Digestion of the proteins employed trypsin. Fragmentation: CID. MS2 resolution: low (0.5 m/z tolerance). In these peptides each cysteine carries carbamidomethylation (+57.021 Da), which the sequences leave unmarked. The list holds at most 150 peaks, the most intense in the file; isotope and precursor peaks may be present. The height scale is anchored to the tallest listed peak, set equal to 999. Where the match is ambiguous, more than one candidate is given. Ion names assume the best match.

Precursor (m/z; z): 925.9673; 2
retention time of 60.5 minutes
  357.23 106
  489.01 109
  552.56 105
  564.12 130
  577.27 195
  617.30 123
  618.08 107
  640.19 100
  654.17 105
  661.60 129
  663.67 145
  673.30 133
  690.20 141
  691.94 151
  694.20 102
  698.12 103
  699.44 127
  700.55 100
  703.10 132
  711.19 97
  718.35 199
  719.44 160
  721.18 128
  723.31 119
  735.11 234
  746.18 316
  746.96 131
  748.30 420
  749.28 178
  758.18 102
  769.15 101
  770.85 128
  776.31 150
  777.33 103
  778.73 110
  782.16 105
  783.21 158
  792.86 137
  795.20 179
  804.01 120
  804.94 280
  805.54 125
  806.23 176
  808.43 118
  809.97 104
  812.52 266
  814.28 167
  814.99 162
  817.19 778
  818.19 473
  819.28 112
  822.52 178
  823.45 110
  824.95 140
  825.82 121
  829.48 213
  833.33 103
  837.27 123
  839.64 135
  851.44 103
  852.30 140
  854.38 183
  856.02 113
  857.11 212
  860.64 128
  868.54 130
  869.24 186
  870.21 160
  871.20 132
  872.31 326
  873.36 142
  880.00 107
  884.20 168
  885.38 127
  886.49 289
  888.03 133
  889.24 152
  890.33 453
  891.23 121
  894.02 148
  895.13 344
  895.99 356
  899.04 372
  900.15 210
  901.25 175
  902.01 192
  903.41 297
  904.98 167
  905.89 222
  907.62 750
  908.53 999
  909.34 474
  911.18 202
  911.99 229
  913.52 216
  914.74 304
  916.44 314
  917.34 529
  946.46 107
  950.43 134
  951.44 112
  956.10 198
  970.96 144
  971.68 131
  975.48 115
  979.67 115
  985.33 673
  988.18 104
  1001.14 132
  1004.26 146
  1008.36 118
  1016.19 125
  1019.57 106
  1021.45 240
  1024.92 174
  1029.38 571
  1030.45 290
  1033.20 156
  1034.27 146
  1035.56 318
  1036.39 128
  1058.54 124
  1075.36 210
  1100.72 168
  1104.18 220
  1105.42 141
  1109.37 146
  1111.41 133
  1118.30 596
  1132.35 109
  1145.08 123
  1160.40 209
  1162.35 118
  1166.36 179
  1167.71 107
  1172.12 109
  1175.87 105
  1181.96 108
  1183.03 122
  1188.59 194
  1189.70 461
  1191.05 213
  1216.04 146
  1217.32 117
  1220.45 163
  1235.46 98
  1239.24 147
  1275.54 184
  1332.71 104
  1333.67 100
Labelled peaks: 489.01 is y4, 617.30 is y5 +Q, 746.18 is y6 +E, 817.19 is y7 +A, 916.44 is y8 +V, 1029.38 is y9 +L, 1160.40 is y10 +M, 1275.54 is y11 +N[Deamidated], 748.30 is y13++ +YG, 818.19 is y7 isotope, 1030.45 is y9 isotope
Assignment: LLEYGN[Deamidated]MLVAEQENVK
Estimated probability: 0.75
Alternatives: LLEYGNMLVAEQEN[Deamidated]VK (0.05)